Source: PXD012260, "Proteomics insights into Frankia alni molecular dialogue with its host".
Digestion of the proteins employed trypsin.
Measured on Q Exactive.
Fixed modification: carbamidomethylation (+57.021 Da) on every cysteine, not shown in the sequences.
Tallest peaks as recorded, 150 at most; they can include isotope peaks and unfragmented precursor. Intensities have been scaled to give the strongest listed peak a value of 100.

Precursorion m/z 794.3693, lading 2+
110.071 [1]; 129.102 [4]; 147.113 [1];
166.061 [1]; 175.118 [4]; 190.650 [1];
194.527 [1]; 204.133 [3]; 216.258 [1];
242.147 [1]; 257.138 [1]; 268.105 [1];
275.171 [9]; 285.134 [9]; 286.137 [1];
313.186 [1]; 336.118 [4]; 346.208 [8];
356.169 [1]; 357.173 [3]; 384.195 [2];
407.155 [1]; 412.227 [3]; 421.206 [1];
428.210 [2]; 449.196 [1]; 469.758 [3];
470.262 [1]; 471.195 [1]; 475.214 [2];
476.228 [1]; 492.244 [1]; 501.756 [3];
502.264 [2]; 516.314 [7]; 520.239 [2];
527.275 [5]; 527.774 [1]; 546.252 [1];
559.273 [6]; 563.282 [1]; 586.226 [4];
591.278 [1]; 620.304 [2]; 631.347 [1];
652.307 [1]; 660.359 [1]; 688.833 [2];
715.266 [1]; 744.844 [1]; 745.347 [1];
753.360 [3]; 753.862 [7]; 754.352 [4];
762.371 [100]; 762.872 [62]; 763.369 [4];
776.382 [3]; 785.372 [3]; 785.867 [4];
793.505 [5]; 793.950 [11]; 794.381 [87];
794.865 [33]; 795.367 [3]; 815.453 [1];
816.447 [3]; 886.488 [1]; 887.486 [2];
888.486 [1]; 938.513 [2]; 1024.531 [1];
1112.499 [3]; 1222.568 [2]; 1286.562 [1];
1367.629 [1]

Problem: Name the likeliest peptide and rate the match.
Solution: FHADDEQLRPM[+15.9949]GR
Reliability: 0.99

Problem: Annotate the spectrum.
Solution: y1 = 175.118, y4 = 476.228, y8^2 = 501.756, y9^2 = 559.273, y11^2 = 652.307, b2 = 285.134, b3 = 356.169, b4 = 471.195, b5 = 586.226, b6 = 715.266, b9 = 1112.499, y4-CH4SO = 412.227, y8-CH4SO = 938.513, y8-CH4SO^2 = 469.758, y9-CH4SO^2 = 527.275, y11-NH3 = 1286.562, y11-CH4SO^2 = 620.304, a2 = 257.138, precursor-CH4SO^2 = 762.371, precursor-H2O^2 = 785.372, immonium H = 110.071, b2 isotope = 286.137, y8-CH4SO^2 isotope = 470.262, y9-CH4SO^2 isotope = 527.774, precursor-CH4SO^2 isotope = 762.872, precursor-CH4SO^2 2nd isotope = 763.369

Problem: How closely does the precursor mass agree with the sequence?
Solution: The calculated value is m/z 794.3703, and the resulting error is -1.2 ppm.